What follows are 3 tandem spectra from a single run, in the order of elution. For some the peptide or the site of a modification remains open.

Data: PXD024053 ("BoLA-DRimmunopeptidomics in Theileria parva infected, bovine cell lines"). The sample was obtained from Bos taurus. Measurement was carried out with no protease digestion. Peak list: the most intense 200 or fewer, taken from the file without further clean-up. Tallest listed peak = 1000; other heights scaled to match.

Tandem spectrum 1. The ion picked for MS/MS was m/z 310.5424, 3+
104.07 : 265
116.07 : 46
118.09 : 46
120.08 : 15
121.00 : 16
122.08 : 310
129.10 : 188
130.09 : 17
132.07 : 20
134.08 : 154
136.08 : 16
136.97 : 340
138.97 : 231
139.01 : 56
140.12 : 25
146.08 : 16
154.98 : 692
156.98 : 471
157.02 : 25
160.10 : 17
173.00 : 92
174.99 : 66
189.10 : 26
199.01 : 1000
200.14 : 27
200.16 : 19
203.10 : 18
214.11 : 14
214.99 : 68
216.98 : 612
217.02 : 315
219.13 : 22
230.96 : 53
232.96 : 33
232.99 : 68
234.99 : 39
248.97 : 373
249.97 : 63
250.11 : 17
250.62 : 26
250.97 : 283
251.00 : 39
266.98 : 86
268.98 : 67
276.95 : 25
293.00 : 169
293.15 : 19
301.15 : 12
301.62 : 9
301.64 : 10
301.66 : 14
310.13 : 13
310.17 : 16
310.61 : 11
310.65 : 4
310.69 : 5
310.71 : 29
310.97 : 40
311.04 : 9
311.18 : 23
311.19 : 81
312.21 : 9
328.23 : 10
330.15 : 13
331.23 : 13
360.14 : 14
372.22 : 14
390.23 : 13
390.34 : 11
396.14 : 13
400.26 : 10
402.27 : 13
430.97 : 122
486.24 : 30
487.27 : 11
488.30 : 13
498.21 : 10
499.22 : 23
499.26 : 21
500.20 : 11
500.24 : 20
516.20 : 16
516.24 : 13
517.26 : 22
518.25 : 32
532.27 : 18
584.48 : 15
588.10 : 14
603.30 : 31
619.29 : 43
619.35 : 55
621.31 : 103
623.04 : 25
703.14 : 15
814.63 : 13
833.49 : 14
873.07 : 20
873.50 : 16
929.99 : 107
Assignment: not identified
Observed mass: 928.605 Da

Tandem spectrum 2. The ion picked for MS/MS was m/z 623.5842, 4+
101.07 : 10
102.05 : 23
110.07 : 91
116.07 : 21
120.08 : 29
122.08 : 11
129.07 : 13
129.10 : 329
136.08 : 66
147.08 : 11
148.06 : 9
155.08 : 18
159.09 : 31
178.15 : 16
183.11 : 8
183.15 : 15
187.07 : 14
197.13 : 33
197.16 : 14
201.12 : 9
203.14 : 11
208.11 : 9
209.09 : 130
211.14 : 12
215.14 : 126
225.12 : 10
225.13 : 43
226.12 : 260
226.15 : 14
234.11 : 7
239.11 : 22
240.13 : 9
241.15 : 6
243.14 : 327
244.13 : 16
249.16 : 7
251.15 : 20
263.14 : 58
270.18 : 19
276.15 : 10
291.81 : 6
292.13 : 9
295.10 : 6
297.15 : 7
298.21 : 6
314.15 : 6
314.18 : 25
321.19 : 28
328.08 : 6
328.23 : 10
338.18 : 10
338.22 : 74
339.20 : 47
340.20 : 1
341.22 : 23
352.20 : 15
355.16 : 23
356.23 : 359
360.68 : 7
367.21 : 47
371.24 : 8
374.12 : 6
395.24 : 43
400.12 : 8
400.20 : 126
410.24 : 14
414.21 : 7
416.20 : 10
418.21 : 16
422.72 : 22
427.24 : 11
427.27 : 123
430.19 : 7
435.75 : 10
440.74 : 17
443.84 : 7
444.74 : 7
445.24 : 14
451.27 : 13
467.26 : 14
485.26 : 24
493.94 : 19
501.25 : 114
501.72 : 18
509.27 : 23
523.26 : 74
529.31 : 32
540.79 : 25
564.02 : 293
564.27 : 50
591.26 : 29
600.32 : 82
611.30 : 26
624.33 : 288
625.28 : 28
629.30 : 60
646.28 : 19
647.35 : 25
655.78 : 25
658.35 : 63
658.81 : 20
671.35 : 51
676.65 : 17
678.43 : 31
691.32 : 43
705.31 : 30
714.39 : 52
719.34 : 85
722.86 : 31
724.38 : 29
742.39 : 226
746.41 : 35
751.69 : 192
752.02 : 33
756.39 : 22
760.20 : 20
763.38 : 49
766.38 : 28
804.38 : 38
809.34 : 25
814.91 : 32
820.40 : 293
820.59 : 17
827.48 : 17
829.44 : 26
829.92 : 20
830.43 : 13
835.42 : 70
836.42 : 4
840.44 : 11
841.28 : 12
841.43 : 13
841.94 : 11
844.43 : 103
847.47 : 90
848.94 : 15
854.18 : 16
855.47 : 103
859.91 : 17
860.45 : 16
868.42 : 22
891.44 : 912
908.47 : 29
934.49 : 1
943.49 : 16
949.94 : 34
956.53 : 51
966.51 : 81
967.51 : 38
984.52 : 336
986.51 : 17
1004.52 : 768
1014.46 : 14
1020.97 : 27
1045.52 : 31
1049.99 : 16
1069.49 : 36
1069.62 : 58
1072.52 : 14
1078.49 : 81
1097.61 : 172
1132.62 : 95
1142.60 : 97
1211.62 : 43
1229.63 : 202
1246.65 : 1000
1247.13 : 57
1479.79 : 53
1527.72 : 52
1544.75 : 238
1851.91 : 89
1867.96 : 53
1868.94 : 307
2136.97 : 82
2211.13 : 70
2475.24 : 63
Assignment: no reliable match
Observed mass: 2490.308 Da

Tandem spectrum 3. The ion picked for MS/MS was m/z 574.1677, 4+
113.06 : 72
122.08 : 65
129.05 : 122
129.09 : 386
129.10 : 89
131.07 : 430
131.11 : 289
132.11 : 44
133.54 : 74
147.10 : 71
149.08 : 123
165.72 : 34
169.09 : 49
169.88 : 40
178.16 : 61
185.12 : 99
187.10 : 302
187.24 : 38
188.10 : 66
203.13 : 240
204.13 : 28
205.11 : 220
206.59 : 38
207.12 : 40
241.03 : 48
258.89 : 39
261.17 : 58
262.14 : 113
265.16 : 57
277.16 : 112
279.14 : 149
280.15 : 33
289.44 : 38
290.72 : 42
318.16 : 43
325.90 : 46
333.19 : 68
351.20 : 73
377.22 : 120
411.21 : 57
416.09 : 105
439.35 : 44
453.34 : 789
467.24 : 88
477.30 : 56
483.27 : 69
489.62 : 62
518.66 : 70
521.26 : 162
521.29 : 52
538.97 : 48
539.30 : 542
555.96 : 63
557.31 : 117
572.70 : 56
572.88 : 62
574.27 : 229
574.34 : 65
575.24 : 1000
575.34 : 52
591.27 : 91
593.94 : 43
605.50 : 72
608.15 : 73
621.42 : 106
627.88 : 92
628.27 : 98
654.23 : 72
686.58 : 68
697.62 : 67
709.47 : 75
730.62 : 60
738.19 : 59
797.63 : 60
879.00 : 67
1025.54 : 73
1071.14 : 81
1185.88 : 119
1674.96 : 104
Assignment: none found
Observed mass: 2292.642 Da